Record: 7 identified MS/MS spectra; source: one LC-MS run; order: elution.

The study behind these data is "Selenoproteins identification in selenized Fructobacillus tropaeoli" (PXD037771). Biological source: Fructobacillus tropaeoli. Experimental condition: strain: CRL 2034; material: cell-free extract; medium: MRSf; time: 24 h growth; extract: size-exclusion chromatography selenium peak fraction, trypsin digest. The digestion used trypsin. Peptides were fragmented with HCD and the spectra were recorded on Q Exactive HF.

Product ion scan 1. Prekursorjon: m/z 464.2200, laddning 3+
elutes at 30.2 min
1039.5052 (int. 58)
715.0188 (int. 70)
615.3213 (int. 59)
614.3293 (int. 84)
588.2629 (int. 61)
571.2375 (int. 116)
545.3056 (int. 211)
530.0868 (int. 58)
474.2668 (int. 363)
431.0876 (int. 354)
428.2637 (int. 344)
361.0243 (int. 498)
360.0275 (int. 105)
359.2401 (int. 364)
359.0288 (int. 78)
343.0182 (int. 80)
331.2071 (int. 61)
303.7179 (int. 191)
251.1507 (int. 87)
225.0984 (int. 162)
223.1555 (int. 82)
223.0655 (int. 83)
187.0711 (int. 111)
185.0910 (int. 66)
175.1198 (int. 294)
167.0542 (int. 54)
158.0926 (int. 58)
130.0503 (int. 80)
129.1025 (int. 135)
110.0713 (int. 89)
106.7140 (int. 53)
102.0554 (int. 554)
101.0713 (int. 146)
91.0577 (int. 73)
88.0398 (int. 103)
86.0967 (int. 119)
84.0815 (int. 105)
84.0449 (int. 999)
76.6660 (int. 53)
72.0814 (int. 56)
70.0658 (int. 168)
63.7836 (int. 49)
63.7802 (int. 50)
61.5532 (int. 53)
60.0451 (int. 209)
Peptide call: ETKDDQEADALR, probability 90%
Mods: none
Elemental formula: C55H91N17O25
Explained intensity: 47%
Residues the ladder does not order: E1-E7, A10-L11
Peak assignments: y1 at 175.1198, y3 at 359.2401, y4 at 474.2668, y5 at 545.3056, y1-NH3 at 158.0926, b5-H2O at 571.2375, a1 at 102.0554, imm E-H2O at 84.0449, imm K-NH3 at 84.0815, imm L/I at 86.0967, imm D at 88.0398, imm Q at 101.0713

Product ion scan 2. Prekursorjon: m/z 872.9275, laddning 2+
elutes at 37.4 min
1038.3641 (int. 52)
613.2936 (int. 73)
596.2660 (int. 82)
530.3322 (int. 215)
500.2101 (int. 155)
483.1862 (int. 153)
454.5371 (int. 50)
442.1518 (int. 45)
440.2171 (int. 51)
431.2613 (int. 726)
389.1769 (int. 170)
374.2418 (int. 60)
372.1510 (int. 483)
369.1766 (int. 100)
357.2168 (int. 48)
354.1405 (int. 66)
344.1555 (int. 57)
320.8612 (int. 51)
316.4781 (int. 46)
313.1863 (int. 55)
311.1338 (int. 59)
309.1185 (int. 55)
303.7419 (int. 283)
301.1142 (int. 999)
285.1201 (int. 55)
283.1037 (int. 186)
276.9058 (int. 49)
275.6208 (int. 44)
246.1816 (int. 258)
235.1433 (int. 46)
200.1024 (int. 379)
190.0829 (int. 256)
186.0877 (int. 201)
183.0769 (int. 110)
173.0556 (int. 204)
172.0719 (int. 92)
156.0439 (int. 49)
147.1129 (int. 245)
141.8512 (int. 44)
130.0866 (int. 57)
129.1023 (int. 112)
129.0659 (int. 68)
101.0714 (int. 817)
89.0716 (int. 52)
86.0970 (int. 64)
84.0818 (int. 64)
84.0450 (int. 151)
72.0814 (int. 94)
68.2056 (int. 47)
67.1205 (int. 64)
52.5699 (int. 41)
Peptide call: DGQAQLSGNSQEVGQVK, probability 99%
Mods: none
Elemental formula: C70H117N23O29
Explained intensity: 76%
Species: Fructobacillus tropaeoli
Residues the ladder does not order: D1-G2, S7-E12
Peak assignments: y1 at 147.1129, y2 at 246.1816, y3 at 374.2418, y4 at 431.2613, y5 at 530.3322, b2 at 173.0556, b3 at 301.1142, b4 at 372.1510, b5 at 500.2101, b6 at 613.2936, y1-H2O at 129.1023, y1-NH3 at 130.0866, y3-NH3 at 357.2168, b3-H2O at 283.1037, b4-H2O at 354.1405, b5-NH3 at 483.1862, b6-NH3 at 596.2660, a4 at 344.1555, GN internal at 172.0719, GQ internal at 186.0877, QA internal at 200.1024, AQL internal at 313.1863, imm V at 72.0814, imm E-H2O at 84.0450, imm K-NH3 at 84.0818, imm L/I at 86.0970, imm Q at 101.0714

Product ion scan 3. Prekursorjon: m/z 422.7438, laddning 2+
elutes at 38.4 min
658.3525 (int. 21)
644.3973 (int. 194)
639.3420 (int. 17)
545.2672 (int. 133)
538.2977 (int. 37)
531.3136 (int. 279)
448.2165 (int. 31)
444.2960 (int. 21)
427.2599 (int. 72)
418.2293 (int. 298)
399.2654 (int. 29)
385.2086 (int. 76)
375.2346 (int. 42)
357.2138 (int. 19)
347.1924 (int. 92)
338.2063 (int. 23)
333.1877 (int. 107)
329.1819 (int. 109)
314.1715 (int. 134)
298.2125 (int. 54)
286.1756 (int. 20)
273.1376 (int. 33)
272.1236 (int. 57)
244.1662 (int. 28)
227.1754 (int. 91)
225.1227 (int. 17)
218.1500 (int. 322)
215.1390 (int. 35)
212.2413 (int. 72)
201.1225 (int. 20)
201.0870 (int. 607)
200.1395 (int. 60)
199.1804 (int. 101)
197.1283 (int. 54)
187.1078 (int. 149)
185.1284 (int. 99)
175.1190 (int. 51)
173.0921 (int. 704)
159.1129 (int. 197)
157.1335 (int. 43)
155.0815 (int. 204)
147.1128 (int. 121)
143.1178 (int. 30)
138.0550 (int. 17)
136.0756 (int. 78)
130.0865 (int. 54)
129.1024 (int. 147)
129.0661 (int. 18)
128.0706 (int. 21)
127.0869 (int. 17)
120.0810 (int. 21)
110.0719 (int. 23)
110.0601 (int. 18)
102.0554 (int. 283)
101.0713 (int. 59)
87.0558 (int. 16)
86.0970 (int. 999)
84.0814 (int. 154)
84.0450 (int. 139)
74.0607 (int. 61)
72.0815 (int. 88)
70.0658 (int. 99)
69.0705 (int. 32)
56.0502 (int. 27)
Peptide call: AEILAEAK, probability 99%
Mods: none
Elemental formula: C37H65N9O13
Explained intensity: 73%
Species: Fructobacillus tropaeoli
Residues the ladder does not order: A1-E2
Peak assignments: y1 at 147.1128, y2 at 218.1500, y3 at 347.1924, y4 at 418.2293, y5 at 531.3136, y6 at 644.3973, b2 at 201.0870, b3 at 314.1715, b4 at 427.2599, y1-H2O at 129.1024, y1-NH3 at 130.0865, y2-H2O at 200.1395, y2-NH3 at 201.1225, y3-H2O at 329.1819, a2 at 173.0921, a3 at 286.1756, LA-CO internal at 157.1335, LA internal at 185.1284, IL-CO internal at 199.1804, IL internal at 227.1754, AEA internal at 272.1236, ILA internal at 298.2125, LAEA internal at 385.2086, imm E-H2O at 84.0450, imm K-NH3 at 84.0814, imm L/I at 86.0970, imm E at 102.0554

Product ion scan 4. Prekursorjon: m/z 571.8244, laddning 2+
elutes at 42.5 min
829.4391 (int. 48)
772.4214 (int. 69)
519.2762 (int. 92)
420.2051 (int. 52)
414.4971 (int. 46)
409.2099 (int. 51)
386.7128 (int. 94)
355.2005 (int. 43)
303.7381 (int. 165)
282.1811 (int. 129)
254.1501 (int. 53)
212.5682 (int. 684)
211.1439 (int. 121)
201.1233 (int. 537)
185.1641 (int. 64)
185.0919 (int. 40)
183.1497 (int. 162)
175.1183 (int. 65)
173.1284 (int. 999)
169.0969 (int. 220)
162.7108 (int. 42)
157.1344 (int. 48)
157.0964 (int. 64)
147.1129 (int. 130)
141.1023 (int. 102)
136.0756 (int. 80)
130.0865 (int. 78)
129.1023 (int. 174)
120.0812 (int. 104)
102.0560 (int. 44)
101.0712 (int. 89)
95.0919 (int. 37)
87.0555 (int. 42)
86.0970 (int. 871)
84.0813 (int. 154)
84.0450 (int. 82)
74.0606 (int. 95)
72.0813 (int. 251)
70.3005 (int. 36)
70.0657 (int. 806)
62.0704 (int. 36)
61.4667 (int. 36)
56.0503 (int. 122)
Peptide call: TVIGPGVTAEAK, probability 90%
Mods: none
Elemental formula: C50H87N13O17
Explained intensity: 64%
Species: Fructobacillus tropaeoli
Residues the ladder does not order: T1-V2, P5-V7, T8-A11
Peak assignments: y1 at 147.1129, y5 at 519.2762, y8 at 772.4214, y8(2+) at 386.7128, y9 at 829.4391, b2 at 201.1233, y1-H2O at 129.1023, y1-NH3 at 130.0865, a1 at 74.0606, a2 at 173.1284, GV internal at 157.0964, PGV internal at 254.1501, imm P at 70.0657, imm V at 72.0813, imm E-H2O at 84.0450, imm K-NH3 at 84.0813, imm L/I at 86.0970, imm E at 102.0560

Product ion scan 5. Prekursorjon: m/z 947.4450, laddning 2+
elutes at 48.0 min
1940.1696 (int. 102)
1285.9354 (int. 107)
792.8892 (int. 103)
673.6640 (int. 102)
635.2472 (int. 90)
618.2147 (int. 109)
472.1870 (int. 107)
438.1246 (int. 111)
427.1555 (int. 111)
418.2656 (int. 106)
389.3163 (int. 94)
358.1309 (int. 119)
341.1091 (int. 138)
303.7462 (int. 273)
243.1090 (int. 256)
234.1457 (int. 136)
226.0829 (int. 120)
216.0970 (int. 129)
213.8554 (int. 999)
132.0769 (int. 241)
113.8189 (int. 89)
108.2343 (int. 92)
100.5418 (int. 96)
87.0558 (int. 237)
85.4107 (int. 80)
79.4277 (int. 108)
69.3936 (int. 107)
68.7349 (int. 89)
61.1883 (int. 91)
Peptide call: NQDNYPTIQADSEALSK, probability 90%
Mods: none
Elemental formula: C79H124N22O32
Explained intensity: 31%
Residues the ladder does not order: N1-Q2, P6-E13, A14-L15, S16-K17
Peak assignments: y2 at 234.1457, y4 at 418.2656, b2 at 243.1090, b3 at 358.1309, b4 at 472.1870, b5 at 635.2472, b2-NH3 at 226.0829, b3-NH3 at 341.1091, b5-NH3 at 618.2147, a1 at 87.0558

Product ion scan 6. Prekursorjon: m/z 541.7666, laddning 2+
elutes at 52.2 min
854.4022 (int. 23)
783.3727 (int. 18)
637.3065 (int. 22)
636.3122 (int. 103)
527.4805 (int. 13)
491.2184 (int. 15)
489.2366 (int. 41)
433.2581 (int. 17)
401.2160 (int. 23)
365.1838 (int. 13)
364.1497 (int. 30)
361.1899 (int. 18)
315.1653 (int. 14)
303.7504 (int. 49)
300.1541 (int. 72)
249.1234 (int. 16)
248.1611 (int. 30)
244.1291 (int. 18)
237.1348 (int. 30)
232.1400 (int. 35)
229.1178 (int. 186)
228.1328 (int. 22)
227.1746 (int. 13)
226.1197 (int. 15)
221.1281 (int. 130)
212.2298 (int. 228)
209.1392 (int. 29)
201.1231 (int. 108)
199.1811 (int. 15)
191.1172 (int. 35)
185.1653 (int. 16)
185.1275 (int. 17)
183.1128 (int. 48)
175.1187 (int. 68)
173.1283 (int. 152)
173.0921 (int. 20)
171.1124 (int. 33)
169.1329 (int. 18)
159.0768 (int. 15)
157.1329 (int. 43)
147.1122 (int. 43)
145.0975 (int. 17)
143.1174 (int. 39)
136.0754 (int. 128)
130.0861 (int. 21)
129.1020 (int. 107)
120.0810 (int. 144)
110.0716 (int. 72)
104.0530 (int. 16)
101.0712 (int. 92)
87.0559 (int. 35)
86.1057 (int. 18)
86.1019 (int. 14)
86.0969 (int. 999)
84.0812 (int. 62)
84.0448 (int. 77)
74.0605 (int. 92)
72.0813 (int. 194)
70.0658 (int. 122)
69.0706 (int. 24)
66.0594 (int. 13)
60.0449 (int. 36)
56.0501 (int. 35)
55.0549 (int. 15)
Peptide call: IDAFFQEGR, probability 99%
Mods: none
Elemental formula: C49H71N13O15
Explained intensity: 47%
Species: Fructobacillus tropaeoli
Residues the ladder does not order: I1-D2
Peak assignments: y1 at 175.1187, y2 at 232.1400, y3 at 361.1899, y4 at 489.2366, y5 at 636.3122, y6 at 783.3727, y7 at 854.4022, b2 at 229.1178, b3 at 300.1541, a2 at 201.1231, imm E-H2O at 84.0448, imm L/I at 86.0969, imm Q at 101.0712, imm F at 120.0810

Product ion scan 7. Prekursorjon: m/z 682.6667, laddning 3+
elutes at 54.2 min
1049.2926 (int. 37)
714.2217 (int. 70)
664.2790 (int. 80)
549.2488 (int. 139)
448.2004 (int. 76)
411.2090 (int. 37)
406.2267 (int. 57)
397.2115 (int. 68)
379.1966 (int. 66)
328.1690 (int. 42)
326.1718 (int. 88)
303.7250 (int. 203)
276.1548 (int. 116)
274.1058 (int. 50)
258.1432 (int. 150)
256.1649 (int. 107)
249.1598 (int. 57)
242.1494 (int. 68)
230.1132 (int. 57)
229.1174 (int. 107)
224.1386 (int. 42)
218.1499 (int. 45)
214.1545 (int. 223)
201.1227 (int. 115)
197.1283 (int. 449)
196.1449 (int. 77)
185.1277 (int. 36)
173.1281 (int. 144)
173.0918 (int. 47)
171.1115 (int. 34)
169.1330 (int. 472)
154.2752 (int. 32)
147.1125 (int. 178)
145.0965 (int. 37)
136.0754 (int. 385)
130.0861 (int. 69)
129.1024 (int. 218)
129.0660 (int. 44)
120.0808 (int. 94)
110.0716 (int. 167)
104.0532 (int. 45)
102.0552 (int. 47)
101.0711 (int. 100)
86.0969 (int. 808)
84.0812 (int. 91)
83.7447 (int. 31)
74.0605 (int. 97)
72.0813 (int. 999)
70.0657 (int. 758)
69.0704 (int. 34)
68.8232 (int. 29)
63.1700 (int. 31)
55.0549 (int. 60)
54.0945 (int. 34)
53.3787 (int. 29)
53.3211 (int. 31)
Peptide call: VPVMIGHGESVYIDTGDEK, probability 90%
Mods: none
Elemental formula: C89H140N22O31S
Explained intensity: 72%
Species: Fructobacillus tropaeoli
Residues the ladder does not order: V1-P2, V3-I13, G16-D17
Peak assignments: y1 at 147.1125, y1(2+) at 74.0605, y2 at 276.1548, y4 at 448.2004, y5 at 549.2488, y6 at 664.2790, b2 at 197.1283, y1-H2O at 129.1024, y1-NH3 at 130.0861, y2-H2O at 258.1432, a2 at 169.1330, IG internal at 171.1115, ID-CO internal at 201.1227, ID internal at 229.1174, PVM internal at 328.1690, imm P at 70.0657, imm V at 72.0813, imm K-NH3 at 84.0812, imm L/I at 86.0969, imm E at 102.0552, imm M at 104.0532, imm H at 110.0716, imm Y at 136.0754